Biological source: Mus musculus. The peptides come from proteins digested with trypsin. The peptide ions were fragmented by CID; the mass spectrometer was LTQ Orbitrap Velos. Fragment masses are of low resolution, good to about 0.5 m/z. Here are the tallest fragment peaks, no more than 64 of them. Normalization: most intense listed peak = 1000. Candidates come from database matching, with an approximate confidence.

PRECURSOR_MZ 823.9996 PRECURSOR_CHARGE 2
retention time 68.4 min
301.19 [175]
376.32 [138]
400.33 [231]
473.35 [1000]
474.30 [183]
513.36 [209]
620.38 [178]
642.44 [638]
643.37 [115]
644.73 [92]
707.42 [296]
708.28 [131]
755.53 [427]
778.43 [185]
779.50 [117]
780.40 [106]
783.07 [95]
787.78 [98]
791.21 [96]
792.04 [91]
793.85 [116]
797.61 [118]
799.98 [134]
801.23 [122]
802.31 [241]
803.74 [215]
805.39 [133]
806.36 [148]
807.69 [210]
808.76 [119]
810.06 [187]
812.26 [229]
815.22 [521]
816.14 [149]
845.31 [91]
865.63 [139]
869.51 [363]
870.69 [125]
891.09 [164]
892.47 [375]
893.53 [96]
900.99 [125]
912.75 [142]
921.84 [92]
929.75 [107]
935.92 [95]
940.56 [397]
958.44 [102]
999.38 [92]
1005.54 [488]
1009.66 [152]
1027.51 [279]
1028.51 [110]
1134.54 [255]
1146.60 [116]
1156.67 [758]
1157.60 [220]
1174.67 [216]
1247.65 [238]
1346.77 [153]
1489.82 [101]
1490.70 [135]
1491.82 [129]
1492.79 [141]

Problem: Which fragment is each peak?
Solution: y1 at 376.32, y2 at 473.35, y3 at 620.38, y4 at 707.42, y5 at 778.43, y6 at 892.47, y7 at 1005.54, y8 at 1134.54, y9 at 1247.65, y10 at 1346.77, b1 at 301.19, b2 at 400.33, b3 at 513.36, b4 at 642.44, b5 at 755.53, b6 at 869.51, b7 at 940.56, b8 at 1027.51, b9 at 1174.67, b8-H2O at 1009.66, b9-H2O at 1156.67, precursor-H2O++ at 815.22, y2 M+1 at 474.30, b4 M+1 at 643.37, y4 M+1 at 708.28, y5 M+1 at 779.50, b6 M+1 at 870.69, y6 M+1 at 893.53, b8 M+1 at 1028.51

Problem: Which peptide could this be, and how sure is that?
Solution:
#1 [+229.1629]-AVLELNASFPK[+229.1629]: 99%

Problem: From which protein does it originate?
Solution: F-box/LRR-repeat protein 4 (Fbxl4, Q8BH70), residues 602 to 612.